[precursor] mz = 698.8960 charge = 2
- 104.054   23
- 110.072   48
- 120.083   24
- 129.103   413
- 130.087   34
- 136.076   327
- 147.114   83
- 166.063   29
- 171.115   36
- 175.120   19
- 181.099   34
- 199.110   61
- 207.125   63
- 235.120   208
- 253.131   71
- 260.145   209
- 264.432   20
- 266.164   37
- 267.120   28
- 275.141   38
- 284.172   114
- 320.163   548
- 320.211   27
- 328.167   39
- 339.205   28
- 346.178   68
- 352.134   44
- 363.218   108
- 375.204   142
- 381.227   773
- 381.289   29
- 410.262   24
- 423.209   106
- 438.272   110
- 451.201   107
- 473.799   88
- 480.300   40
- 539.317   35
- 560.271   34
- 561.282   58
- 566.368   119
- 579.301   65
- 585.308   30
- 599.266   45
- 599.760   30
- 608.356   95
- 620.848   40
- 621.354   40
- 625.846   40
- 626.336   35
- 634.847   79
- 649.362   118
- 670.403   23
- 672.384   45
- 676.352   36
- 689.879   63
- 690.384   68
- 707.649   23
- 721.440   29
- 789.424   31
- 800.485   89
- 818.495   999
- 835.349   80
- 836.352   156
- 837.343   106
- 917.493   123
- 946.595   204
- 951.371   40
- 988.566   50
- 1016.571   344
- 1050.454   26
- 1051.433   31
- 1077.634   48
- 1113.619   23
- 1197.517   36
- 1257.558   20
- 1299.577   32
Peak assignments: immonium M (104.05) | immonium H (110.07) | a2 (129.10) | y1-NH3 (130.09) | immonium Y (136.08) | y1 (147.11) | internal-IG (171.12) | internal-PH-CO (207.13) | internal-PH (235.12) | internal-MK (260.15) | y2-H2O (266.16) | y2 (284.17) | b3 (320.16) | internal-PIGA (339.21) | internal-GYM (352.13) | y3-H2O (363.22) | y3 (381.23) | a4 (423.21) | internal-PIGAV (438.27) | b4 (451.20) | y9++ (473.80) | y4 (480.30) | y10++ (539.32) | b5-H2O (561.28) | b5 (579.30) | y6 (608.36) | y11++ (620.85) | y11++ isotope (621.35) | b12++ (625.85) | y12++ (649.36) | b6 (676.35) | parent-NH3++ (690.38) | y7 (721.44) | y8 (818.50) | b9 (917.49) | y9 (946.60) | a10 (988.57) | b10 (1016.57) | y10 (1077.63) | b11 (1113.62)
Possible sequences:
1. VGYMKPIGAVPHK (high)
Modified residues: none; Share of listed intensity explained: 77%; Bond coverage: 11 of 12; Measured neutral mass: 1395.777 Da

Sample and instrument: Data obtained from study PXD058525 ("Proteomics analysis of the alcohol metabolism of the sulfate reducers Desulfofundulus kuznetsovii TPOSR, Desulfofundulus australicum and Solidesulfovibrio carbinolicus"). Recorded for this sample: material: cells; genotype: wild type; treatment: electron donor: ethanol; dose: 20 mM; medium: sulfate basal medium with cobalt and vitamin B12; time: mid-exponential phase. The digest was prepared with trypsin. Which instrument and fragmentation? Orbitrap Exploris 480 and HCD.